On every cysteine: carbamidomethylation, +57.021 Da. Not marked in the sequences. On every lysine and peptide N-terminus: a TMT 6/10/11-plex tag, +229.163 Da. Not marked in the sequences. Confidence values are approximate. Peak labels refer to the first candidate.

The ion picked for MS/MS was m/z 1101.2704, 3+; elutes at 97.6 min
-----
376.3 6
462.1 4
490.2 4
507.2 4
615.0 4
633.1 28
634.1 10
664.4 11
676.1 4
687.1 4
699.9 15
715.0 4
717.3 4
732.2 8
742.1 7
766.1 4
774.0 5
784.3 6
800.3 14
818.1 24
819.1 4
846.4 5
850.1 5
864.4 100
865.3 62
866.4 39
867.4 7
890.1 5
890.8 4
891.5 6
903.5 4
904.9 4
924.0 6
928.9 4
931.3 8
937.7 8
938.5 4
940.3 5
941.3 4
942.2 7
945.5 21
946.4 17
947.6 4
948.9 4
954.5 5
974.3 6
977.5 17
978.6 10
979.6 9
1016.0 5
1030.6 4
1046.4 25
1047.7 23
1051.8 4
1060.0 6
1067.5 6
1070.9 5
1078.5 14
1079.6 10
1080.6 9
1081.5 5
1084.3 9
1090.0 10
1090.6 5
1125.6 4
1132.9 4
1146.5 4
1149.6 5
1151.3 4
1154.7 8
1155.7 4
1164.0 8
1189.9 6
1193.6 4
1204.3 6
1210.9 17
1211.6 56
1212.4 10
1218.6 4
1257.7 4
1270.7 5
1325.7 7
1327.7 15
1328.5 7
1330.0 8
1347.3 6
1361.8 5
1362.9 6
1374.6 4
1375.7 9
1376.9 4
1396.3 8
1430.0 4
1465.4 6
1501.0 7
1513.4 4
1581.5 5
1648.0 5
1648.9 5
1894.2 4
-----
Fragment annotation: 864.4 -> y5; 865.3 -> y5 M+1; 1046.4 -> b7; 945.5 -> b6; 977.5 -> y6; 1327.7 -> b10; 1078.5 -> y7; 800.3 -> y13++; 664.4 -> b10++; 978.6 -> y6 M+1; 1079.6 -> y7 M+1; 937.7 -> y16++ or b16-H2O++; 1328.5 -> b10 M+1; 376.3 -> y1; 1149.6 -> y8; 507.2 -> y2; 1125.6 -> b8-H2O; 1218.6 -> y9-H2O
Best hit: FLWGIVTPLATAFGTSSSSATLPLM(ox)MK (0.85); alternatively FLWGIVTPLATAFGTSSSSATLPLMM(ox)K (0.10)
Positional isomers that this scan does not fully resolve.
Chemical formula: C147[13C]8H247N31[15N]2O41S2 | Precursor error: -0.4 ppm | Intensity explained: 35% | Cleavages seen: 10 of 26 | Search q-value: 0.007 | Protein: Neutral amino acid transporter B(0) (SLC1A5, Q15758) | Taxon: Homo sapiens | Order taken from the database: F1-V6, P8-A10, T11-G14, T15-S19, P23-M25

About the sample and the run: Taxonomy: Homo sapiens. Sample details: material: cells (streptavidin-enriched proximity-labeled proteins); genotype: doxycycline-inducible AT1R-APEX overexpression; extract: biotin-streptavidin enrichment; method: TMT multiplexed labeling, Orbitrap. Digestion enzyme: trypsin. Ion dissociation was performed by CID. The fragment scans are low resolution (about ±0.5 m/z).